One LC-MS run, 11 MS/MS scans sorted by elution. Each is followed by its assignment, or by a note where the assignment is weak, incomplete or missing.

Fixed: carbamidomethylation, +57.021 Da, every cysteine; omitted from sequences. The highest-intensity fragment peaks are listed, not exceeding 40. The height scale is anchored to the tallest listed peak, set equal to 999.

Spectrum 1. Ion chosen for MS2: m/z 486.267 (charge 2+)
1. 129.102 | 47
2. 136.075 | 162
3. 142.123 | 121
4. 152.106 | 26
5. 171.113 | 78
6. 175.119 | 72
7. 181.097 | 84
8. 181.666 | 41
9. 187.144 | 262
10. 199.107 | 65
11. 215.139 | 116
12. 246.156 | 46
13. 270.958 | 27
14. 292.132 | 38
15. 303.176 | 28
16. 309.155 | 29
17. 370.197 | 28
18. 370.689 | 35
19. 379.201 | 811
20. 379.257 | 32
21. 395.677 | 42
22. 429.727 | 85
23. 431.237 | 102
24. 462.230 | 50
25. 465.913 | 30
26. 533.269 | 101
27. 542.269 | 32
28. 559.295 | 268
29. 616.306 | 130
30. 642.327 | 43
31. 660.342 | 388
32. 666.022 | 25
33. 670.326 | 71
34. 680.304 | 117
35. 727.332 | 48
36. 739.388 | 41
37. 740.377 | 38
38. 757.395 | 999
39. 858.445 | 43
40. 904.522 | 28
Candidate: not identified

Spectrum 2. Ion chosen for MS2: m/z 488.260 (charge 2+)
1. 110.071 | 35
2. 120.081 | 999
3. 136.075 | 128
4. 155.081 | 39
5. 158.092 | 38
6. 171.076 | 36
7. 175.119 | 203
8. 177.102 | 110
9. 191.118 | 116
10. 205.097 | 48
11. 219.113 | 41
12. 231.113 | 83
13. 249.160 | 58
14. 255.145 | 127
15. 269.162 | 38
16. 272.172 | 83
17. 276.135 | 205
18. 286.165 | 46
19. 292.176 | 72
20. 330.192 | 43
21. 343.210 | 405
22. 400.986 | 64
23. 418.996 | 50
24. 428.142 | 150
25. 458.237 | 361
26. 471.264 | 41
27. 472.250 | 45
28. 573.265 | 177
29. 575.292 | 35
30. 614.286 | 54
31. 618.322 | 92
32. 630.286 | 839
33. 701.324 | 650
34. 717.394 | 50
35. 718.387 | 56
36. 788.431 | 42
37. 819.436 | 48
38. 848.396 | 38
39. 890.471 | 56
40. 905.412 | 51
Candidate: GVTGRCGIR
Match probability: 0.70
Also possible: another sequence or form 0.30
Assigned peaks:
1. 110.071 | 35 <?>
2. 120.081 | 999 <?>
3. 136.075 | 128 <?>
4. 155.081 | 39 <?>
5. 158.092 | 38 <y1-NH3>
6. 171.076 | 36 <?>
7. 175.119 | 203 <y1>
8. 177.102 | 110 <?>
9. 191.118 | 116 <?>
10. 205.097 | 48 <?>
11. 219.113 | 41 <?>
12. 231.113 | 83 <?>
13. 249.160 | 58 <?>
14. 255.145 | 127 <?>
15. 269.162 | 38 <?>
16. 272.172 | 83 <?>
17. 276.135 | 205 <?>
18. 286.165 | 46 <?>
19. 292.176 | 72 <?>
20. 330.192 | 43 <?>
21. 343.210 | 405 <?>
22. 400.986 | 64 <?>
23. 418.996 | 50 <?>
24. 428.142 | 150 <?>
25. 458.237 | 361 <?>
26. 471.264 | 41 <b5>
27. 472.250 | 45 <?>
28. 573.265 | 177 <?>
29. 575.292 | 35 <?>
30. 614.286 | 54 <?>
31. 618.322 | 92 <?>
32. 630.286 | 839 <?>
33. 701.324 | 650 <?>
34. 717.394 | 50 <?>
35. 718.387 | 56 <y6>
36. 788.431 | 42 <?>
37. 819.436 | 48 <y7>
38. 848.396 | 38 <?>
39. 890.471 | 56 <?>
40. 905.412 | 51 <?>

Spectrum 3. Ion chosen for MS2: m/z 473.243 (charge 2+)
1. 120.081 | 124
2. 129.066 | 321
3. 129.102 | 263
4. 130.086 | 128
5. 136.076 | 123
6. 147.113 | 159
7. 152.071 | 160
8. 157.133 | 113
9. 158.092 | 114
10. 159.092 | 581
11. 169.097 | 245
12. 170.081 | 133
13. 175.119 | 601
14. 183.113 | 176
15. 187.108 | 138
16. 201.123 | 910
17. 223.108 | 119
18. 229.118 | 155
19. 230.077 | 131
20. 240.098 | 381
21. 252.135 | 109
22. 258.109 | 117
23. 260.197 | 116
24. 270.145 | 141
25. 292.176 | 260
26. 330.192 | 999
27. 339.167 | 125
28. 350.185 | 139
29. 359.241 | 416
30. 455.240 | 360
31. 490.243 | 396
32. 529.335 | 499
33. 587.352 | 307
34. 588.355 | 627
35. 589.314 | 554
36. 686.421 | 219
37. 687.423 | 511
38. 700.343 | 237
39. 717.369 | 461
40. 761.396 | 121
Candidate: DLQVWER
Match probability: 0.75
Also possible: another sequence or form 0.25
Assigned peaks:
1. 120.081 | 124 <?>
2. 129.066 | 321 <?>
3. 129.102 | 263 <?>
4. 130.086 | 128 <?>
5. 136.076 | 123 <?>
6. 147.113 | 159 <?>
7. 152.071 | 160 <?>
8. 157.133 | 113 <?>
9. 158.092 | 114 <y1-NH3>
10. 159.092 | 581 <Imm-W>
11. 169.097 | 245 <?>
12. 170.081 | 133 <?>
13. 175.119 | 601 <y1>
14. 183.113 | 176 <?>
15. 187.108 | 138 <?>
16. 201.123 | 910 <a2>
17. 223.108 | 119 <?>
18. 229.118 | 155 <b2>
19. 230.077 | 131 <?>
20. 240.098 | 381 <?>
21. 252.135 | 109 <?>
22. 258.109 | 117 <?>
23. 260.197 | 116 <?>
24. 270.145 | 141 <?>
25. 292.176 | 260 <?>
26. 330.192 | 999 <?>
27. 339.167 | 125 <b3-H2O>
28. 350.185 | 139 <y5-H2O^2>
29. 359.241 | 416 <?>
30. 455.240 | 360 <?>
31. 490.243 | 396 <y3>
32. 529.335 | 499 <?>
33. 587.352 | 307 <?>
34. 588.355 | 627 <?>
35. 589.314 | 554 <y4>
36. 686.421 | 219 <?>
37. 687.423 | 511 <?>
38. 700.343 | 237 <y5-NH3>
39. 717.369 | 461 <y5>
40. 761.396 | 121 <?>

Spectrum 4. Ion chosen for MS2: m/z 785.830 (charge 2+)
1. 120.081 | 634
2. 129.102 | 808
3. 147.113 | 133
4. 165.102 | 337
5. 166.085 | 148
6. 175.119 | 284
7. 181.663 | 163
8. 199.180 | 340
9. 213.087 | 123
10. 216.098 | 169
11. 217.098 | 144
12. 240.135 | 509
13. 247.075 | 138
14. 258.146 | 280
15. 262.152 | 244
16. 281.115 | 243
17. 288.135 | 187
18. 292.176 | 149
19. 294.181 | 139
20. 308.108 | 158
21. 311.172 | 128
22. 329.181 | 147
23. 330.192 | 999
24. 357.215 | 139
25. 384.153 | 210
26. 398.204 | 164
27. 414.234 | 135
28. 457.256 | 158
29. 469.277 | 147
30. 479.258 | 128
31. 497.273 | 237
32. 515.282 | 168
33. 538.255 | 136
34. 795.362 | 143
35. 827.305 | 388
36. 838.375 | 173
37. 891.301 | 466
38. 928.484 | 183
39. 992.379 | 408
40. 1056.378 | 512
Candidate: EKASVPGGGDM(ox)GGMDF
Match probability: 0.55
Also possible: EKASVPGGGDMGGM(ox)DF 0.35
Taxon: Mycobacterium tuberculosis
Assigned peaks (top candidate):
1. 120.081 | 634 <Imm-F>
2. 129.102 | 808 <?>
3. 147.113 | 133 <?>
4. 165.102 | 337 <?>
5. 166.085 | 148 <y1>
6. 175.119 | 284 <?>
7. 181.663 | 163 <?>
8. 199.180 | 340 <?>
9. 213.087 | 123 <?>
10. 216.098 | 169 <?>
11. 217.098 | 144 <?>
12. 240.135 | 509 <b2-H2O>
13. 247.075 | 138 <?>
14. 258.146 | 280 <b2>
15. 262.152 | 244 <?>
16. 281.115 | 243 <y2>
17. 288.135 | 187 <?>
18. 292.176 | 149 <?>
19. 294.181 | 139 <?>
20. 308.108 | 158 <?>
21. 311.172 | 128 <b3-H2O>
22. 329.181 | 147 <b3>
23. 330.192 | 999 <?>
24. 357.215 | 139 <?>
25. 384.153 | 210 <int(PGGGD)>
26. 398.204 | 164 <b4-H2O>
27. 414.234 | 135 <?>
28. 457.256 | 158 <?>
29. 469.277 | 147 <?>
30. 479.258 | 128 <?>
31. 497.273 | 237 <b5-H2O>
32. 515.282 | 168 <b5>
33. 538.255 | 136 <?>
34. 795.362 | 143 <?>
35. 827.305 | 388 <?>
36. 838.375 | 173 <?>
37. 891.301 | 466 <?>
38. 928.484 | 183 <?>
39. 992.379 | 408 <y11-CH4SO>
40. 1056.378 | 512 <y11>

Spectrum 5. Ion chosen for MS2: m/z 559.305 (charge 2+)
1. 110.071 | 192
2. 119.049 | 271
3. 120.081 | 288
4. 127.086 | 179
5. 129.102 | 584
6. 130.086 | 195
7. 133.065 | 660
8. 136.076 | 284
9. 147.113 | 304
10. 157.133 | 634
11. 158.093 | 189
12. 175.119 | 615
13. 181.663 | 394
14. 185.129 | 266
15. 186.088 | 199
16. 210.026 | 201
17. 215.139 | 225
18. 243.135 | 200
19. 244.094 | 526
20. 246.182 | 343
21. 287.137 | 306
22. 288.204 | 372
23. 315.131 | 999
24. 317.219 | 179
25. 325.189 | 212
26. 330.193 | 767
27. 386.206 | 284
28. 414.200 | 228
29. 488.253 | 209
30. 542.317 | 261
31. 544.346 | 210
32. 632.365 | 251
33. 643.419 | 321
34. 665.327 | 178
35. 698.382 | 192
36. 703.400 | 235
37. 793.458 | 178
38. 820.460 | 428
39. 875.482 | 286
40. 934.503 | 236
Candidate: no confident match

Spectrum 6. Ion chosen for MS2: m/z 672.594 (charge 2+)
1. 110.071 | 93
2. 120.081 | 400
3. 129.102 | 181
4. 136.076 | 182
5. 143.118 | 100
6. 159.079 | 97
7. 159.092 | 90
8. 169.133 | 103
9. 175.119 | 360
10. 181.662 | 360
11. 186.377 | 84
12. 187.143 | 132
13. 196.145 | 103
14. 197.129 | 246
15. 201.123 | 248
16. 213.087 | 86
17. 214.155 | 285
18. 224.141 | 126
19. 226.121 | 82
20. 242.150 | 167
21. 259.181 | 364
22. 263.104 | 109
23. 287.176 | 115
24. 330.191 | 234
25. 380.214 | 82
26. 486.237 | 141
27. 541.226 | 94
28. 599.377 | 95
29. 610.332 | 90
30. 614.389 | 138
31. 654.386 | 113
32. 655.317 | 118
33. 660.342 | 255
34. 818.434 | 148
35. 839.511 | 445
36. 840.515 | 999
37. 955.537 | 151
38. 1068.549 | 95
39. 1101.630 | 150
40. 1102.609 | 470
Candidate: unassigned

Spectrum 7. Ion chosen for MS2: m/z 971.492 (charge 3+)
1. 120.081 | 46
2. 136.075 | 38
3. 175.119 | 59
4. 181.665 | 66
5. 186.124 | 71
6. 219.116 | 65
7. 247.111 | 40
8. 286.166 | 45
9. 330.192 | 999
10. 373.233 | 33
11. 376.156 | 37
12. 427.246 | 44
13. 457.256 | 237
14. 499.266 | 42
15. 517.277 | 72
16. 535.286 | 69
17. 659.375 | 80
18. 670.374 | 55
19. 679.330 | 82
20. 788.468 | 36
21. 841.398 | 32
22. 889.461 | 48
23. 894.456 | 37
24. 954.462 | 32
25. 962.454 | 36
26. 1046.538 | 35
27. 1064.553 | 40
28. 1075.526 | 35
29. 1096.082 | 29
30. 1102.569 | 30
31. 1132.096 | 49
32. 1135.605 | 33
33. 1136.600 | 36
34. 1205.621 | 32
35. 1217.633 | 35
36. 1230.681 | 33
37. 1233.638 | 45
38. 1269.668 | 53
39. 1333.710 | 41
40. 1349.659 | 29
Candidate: M(ox)VEAGFATVEDVDKAVVAGLSHPMGPLR
Match probability: 0.90
Also possible: none in contention
Modified residues: oxidation on M1; Elemental formula: C127H206N34O40S2; Monoisotopic mass: 2911.4572 Da; Taxon: Mycobacterium tuberculosis; Order not fixed by the main ion series: M1-V2, G5-A7, T8-V17, G19-L20, S21-H22, P23-L27
Assigned peaks:
1. 120.081 | 46 <Imm-F>
2. 136.075 | 38 <?>
3. 175.119 | 59 <y1>
4. 181.665 | 66 <?>
5. 186.124 | 71 <?>
6. 219.116 | 65 <a2>
7. 247.111 | 40 <b2>
8. 286.166 | 45 <?>
9. 330.192 | 999 <?>
10. 373.233 | 33 <?>
11. 376.156 | 37 <b3>
12. 427.246 | 44 <?>
13. 457.256 | 237 <?>
14. 499.266 | 42 <?>
15. 517.277 | 72 <?>
16. 535.286 | 69 <?>
17. 659.375 | 80 <?>
18. 670.374 | 55 <y6>
19. 679.330 | 82 <?>
20. 788.468 | 36 <?>
21. 841.398 | 32 <?>
22. 889.461 | 48 <y26^3>
23. 894.456 | 37 <y8>
24. 954.462 | 32 <?>
25. 962.454 | 36 <?>
26. 1046.538 | 35 <y10-H2O>
27. 1064.553 | 40 <y10>
28. 1075.526 | 35 <?>
29. 1096.082 | 29 <y21^2>
30. 1102.569 | 30 <?>
31. 1132.096 | 49 <?>
32. 1135.605 | 33 <y11>
33. 1136.600 | 36 <y11 isotope>
34. 1205.621 | 32 <?>
35. 1217.633 | 35 <y12-NH3>
36. 1230.681 | 33 <?>
37. 1233.638 | 45 <y24^2>
38. 1269.668 | 53 <?>
39. 1333.710 | 41 <y26^2>
40. 1349.659 | 29 <?>

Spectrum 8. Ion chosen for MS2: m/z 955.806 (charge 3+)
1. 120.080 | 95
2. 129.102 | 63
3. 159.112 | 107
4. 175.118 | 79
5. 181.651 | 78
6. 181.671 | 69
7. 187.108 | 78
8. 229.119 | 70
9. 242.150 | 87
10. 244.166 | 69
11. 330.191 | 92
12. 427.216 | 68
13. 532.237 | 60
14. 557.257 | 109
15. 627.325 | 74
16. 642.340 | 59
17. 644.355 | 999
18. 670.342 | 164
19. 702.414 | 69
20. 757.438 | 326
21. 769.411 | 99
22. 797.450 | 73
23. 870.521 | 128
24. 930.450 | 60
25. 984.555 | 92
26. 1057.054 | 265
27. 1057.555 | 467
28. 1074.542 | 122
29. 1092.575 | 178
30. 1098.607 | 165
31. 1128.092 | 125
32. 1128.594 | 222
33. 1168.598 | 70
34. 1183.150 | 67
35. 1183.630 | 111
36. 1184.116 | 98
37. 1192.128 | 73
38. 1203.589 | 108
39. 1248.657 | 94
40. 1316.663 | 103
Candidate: SVFDTLDGIDVM(ox)TEDINNLLPLMQR
Match probability: 0.90
Also possible: none in contention
Modified residues: oxidation on M12; Elemental formula: C123H201N31O43S2; Monoisotopic mass: 2864.3936 Da; Taxon: Mycobacterium tuberculosis; Order not fixed by the main ion series: S1-V2, F3-I16, P21-Q24
Assigned peaks:
1. 120.080 | 95 <Imm-F>
2. 129.102 | 63 <?>
3. 159.112 | 107 <a2>
4. 175.118 | 79 <y1>
5. 181.651 | 78 <?>
6. 181.671 | 69 <?>
7. 187.108 | 78 <b2>
8. 229.119 | 70 <int(LD)>
9. 242.150 | 87 <?>
10. 244.166 | 69 <?>
11. 330.191 | 92 <?>
12. 427.216 | 68 <?>
13. 532.237 | 60 <b5-H2O>
14. 557.257 | 109 <?>
15. 627.325 | 74 <y5-NH3>
16. 642.340 | 59 <?>
17. 644.355 | 999 <y5>
18. 670.342 | 164 <?>
19. 702.414 | 69 <?>
20. 757.438 | 326 <y6>
21. 769.411 | 99 <?>
22. 797.450 | 73 <?>
23. 870.521 | 128 <y7>
24. 930.450 | 60 <b9-H2O>
25. 984.555 | 92 <y8>
26. 1057.054 | 265 <?>
27. 1057.555 | 467 <?>
28. 1074.542 | 122 <?>
29. 1092.575 | 178 <?>
30. 1098.607 | 165 <y9>
31. 1128.092 | 125 <?>
32. 1128.594 | 222 <?>
33. 1168.598 | 70 <?>
34. 1183.150 | 67 <?>
35. 1183.630 | 111 <?>
36. 1184.116 | 98 <?>
37. 1192.128 | 73 <?>
38. 1203.589 | 108 <?>
39. 1248.657 | 94 <?>
40. 1316.663 | 103 <?>

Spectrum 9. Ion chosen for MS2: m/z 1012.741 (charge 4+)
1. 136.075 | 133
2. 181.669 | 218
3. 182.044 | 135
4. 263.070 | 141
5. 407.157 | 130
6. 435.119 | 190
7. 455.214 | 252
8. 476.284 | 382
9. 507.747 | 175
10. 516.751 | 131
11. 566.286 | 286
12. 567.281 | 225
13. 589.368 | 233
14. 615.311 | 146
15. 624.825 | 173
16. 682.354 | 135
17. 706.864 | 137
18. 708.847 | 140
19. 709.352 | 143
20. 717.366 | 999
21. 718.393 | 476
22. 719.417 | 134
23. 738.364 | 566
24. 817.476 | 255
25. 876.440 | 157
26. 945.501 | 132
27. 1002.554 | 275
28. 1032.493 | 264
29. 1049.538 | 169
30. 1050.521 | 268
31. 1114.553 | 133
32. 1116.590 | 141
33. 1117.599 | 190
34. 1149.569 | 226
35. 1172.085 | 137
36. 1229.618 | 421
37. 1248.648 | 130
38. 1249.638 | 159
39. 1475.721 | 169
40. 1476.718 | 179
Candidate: NAHPM(ox)PVLSSVVNALSAYYQDALDPM(ox)DNGQVELSTIR
Match probability: 0.90
Also possible: none in contention
Modified residues: oxidation on M5 and oxidation on M26; Elemental formula: C174H275N47O60S2; Monoisotopic mass: 4046.9354 Da; Taxon: Mycobacterium tuberculosis; Order not fixed by the main ion series: N1-L8, N13-A14, L15-L23, P25-D27, G29-Q30, V31-E32, S34-R37
Assigned peaks:
1. 136.075 | 133 <Imm-Y>
2. 181.669 | 218 <?>
3. 182.044 | 135 <?>
4. 263.070 | 141 <int(M(ox)D)>
5. 407.157 | 130 <int(YQD)>
6. 435.119 | 190 <?>
7. 455.214 | 252 <?>
8. 476.284 | 382 <y4>
9. 507.747 | 175 <?>
10. 516.751 | 131 <b10-H2O^2>
11. 566.286 | 286 <b11-H2O^2>
12. 567.281 | 225 <?>
13. 589.368 | 233 <y5>
14. 615.311 | 146 <?>
15. 624.825 | 173 <b12^2>
16. 682.354 | 135 <?>
17. 706.864 | 137 <?>
18. 708.847 | 140 <b14-NH3^2>
19. 709.352 | 143 <b14-NH3^2 isotope>
20. 717.366 | 999 <b14^2>
21. 718.393 | 476 <?>
22. 719.417 | 134 <?>
23. 738.364 | 566 <y13^2>
24. 817.476 | 255 <y7>
25. 876.440 | 157 <b8>
26. 945.501 | 132 <?>
27. 1002.554 | 275 <y9>
28. 1032.493 | 264 <b10-H2O>
29. 1049.538 | 169 <?>
30. 1050.521 | 268 <b10>
31. 1114.553 | 133 <?>
32. 1116.590 | 141 <y10>
33. 1117.599 | 190 <y10 isotope>
34. 1149.569 | 226 <b11>
35. 1172.085 | 137 <?>
36. 1229.618 | 421 <b23^2>
37. 1248.648 | 130 <b12>
38. 1249.638 | 159 <?>
39. 1475.721 | 169 <y13>
40. 1476.718 | 179 <y13 isotope>

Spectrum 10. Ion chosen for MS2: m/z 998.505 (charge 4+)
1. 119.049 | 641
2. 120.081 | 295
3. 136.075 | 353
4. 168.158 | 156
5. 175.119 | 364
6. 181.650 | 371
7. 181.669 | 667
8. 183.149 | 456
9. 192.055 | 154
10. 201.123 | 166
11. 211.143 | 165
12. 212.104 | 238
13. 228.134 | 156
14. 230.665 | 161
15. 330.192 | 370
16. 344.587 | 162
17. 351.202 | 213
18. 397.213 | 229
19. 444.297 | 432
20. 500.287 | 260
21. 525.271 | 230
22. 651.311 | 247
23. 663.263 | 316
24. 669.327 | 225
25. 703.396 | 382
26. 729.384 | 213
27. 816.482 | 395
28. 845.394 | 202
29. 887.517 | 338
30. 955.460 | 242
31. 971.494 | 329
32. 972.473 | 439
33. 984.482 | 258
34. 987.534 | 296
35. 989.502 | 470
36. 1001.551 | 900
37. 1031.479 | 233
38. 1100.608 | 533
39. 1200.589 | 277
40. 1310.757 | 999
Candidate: GIGGYGNSLGLPNIGGETVFDPCYAGNPLVNALCVGVLR
Match probability: 0.90
Also possible: none in contention
Modified residues: only the fixed ones; Elemental formula: C176H276N48O54S2; Monoisotopic mass: 3989.9768 Da; Taxon: Mycobacterium tuberculosis; Order not fixed by the main ion series: G1-G3, G4-L11, P12-N13, I14-N27, P28-L29, C34-V35, G36-L38
Assigned peaks:
1. 119.049 | 641 <?>
2. 120.081 | 295 <Imm-F>
3. 136.075 | 353 <Imm-Y>
4. 168.158 | 156 <?>
5. 175.119 | 364 <y1>
6. 181.650 | 371 <?>
7. 181.669 | 667 <?>
8. 183.149 | 456 <int(LP-CO)>
9. 192.055 | 154 <?>
10. 201.123 | 166 <int(SL)>
11. 211.143 | 165 <int(LP)>
12. 212.104 | 238 <int(PN)>
13. 228.134 | 156 <b3>
14. 230.665 | 161 <?>
15. 330.192 | 370 <?>
16. 344.587 | 162 <?>
17. 351.202 | 213 <?>
18. 397.213 | 229 <?>
19. 444.297 | 432 <y4>
20. 500.287 | 260 <?>
21. 525.271 | 230 <?>
22. 651.311 | 247 <?>
23. 663.263 | 316 <?>
24. 669.327 | 225 <?>
25. 703.396 | 382 <y6>
26. 729.384 | 213 <?>
27. 816.482 | 395 <y7>
28. 845.394 | 202 <?>
29. 887.517 | 338 <y8>
30. 955.460 | 242 <?>
31. 971.494 | 329 <b11-H2O>
32. 972.473 | 439 <b11-NH3>
33. 984.482 | 258 <?>
34. 987.534 | 296 <?>
35. 989.502 | 470 <b11>
36. 1001.551 | 900 <y9>
37. 1031.479 | 233 <?>
38. 1100.608 | 533 <y10>
39. 1200.589 | 277 <b13>
40. 1310.757 | 999 <y12>

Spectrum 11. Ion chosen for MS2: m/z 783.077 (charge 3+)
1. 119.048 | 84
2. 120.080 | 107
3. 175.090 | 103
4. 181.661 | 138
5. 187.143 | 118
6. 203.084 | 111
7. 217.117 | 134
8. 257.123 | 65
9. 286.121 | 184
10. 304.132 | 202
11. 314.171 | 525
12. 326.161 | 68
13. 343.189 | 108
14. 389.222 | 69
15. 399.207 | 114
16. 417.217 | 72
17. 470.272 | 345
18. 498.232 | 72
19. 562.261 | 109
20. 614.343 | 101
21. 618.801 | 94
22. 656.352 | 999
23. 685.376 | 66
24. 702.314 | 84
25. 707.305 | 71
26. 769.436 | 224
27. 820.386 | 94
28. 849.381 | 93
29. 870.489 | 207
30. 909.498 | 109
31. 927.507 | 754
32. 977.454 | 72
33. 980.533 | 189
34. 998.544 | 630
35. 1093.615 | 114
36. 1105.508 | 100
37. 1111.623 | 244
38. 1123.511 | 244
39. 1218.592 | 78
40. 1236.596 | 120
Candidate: MATITDSFQQLLAGTLWRPPT
Match probability: 0.99
Also possible: none in contention
Modified residues: none; Elemental formula: C106H167N27O31S; Monoisotopic mass: 2346.2042 Da; Taxon: Mycobacterium tuberculosis; Order not fixed by the main ion series: M1-A2, T5-Q10, P20-T21
Assigned peaks:
1. 119.048 | 84 <?>
2. 120.080 | 107 <Imm-F>
3. 175.090 | 103 <a2>
4. 181.661 | 138 <?>
5. 187.143 | 118 <?>
6. 203.084 | 111 <b2>
7. 217.117 | 134 <y2>
8. 257.123 | 65 <int(QQ)>
9. 286.121 | 184 <b3-H2O>
10. 304.132 | 202 <b3>
11. 314.171 | 525 <y3>
12. 326.161 | 68 <?>
13. 343.189 | 108 <int(WR)>
14. 389.222 | 69 <a4>
15. 399.207 | 114 <b4-H2O>
16. 417.217 | 72 <b4>
17. 470.272 | 345 <y4>
18. 498.232 | 72 <?>
19. 562.261 | 109 <?>
20. 614.343 | 101 <?>
21. 618.801 | 94 <?>
22. 656.352 | 999 <y5>
23. 685.376 | 66 <?>
24. 702.314 | 84 <b7-H2O>
25. 707.305 | 71 <?>
26. 769.436 | 224 <y6>
27. 820.386 | 94 <?>
28. 849.381 | 93 <b8-H2O>
29. 870.489 | 207 <y7>
30. 909.498 | 109 <y8-H2O>
31. 927.507 | 754 <y8>
32. 977.454 | 72 <?>
33. 980.533 | 189 <y9-H2O>
34. 998.544 | 630 <y9>
35. 1093.615 | 114 <y10-H2O>
36. 1105.508 | 100 <b10-H2O>
37. 1111.623 | 244 <y10>
38. 1123.511 | 244 <b10>
39. 1218.592 | 78 <b11-H2O>
40. 1236.596 | 120 <b11>

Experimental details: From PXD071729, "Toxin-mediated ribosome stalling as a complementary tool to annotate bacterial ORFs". The origin of the sample is Mycobacterium tuberculosis H37Rv. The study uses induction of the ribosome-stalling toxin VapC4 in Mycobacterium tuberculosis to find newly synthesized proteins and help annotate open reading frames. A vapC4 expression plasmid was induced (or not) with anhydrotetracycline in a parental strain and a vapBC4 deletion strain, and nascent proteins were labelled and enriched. Protease for the digest: trypsin. Instrument | Orbitrap Eclipse.